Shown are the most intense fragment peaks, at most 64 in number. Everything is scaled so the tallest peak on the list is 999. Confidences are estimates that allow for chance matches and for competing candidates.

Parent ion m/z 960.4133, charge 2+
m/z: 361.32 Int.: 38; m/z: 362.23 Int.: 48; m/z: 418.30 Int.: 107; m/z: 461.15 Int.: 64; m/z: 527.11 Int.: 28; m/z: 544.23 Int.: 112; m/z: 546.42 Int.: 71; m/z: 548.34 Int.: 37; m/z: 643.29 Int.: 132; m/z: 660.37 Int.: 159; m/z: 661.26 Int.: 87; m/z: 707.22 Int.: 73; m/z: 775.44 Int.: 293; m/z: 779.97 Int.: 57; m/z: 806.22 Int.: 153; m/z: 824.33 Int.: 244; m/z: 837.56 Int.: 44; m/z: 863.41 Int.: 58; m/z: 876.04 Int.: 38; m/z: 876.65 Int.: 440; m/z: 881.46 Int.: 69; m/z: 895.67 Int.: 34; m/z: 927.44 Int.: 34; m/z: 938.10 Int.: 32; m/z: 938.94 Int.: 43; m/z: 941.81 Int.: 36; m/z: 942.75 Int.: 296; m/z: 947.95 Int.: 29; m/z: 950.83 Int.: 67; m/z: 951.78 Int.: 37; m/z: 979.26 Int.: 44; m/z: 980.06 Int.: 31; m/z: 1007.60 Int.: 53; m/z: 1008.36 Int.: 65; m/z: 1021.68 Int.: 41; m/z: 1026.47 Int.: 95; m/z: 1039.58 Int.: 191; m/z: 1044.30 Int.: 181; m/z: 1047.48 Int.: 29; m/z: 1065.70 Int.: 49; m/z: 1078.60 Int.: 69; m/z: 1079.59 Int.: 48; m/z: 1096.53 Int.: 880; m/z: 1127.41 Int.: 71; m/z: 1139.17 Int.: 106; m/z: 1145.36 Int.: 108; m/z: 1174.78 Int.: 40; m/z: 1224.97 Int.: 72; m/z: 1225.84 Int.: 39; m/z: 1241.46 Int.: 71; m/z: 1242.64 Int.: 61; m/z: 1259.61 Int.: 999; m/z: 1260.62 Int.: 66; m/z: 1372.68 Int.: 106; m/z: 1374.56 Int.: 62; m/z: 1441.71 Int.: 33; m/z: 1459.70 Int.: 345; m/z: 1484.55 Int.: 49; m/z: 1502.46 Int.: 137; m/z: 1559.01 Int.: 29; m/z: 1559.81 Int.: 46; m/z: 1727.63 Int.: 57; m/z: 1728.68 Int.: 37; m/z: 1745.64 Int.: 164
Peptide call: DMDVSIYGYTDNQGWR
Confidence: 99%
Lower-ranked matches: none close
Chemical formula: C83H118N22O29S; Calculated monoisotopic mass: 1918.8156 Da; Mass error: -1.8 ppm; Order not fixed by the main ion series: D1-M2
Explained peaks: 361.32 [y2], 362.23 [b3], 418.30 [y3], 461.15 [b4], 546.42 [y4], 548.34 [b5], 643.29 [b6-H2O or y5-NH3], 660.37 [y5], 775.44 [y6], 779.97 [y13++], 806.22 [b7-H2O], 824.33 [b7], 837.56 [y14++], 863.41 [b8-H2O], 876.65 [y7], 881.46 [b8], 1026.47 [b9-H2O], 1039.58 [y8], 1044.30 [b9], 1078.60 [y9-H2O], 1096.53 [y9], 1127.41 [b10-H2O], 1145.36 [b10], 1241.46 [y10-H2O], 1259.61 [y10], 1372.68 [y11], 1374.56 [b12], 1441.71 [y12-H2O], 1459.70 [y12], 1484.55 [b13-H2O], 1502.46 [b13], 1559.81 [b14], 1727.63 [b15-H2O], 1745.64 [b15]

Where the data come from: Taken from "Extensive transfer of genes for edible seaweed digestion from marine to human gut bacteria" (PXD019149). The sample originates from Bacteroides thetaiotaomicron. The sample: strain: 3731. The enzyme used for digestion was trypsin. Recorded with CID fragmentation (instrument: LTQ Orbitrap Classic). MS2 resolution: low (0.5 m/z tolerance).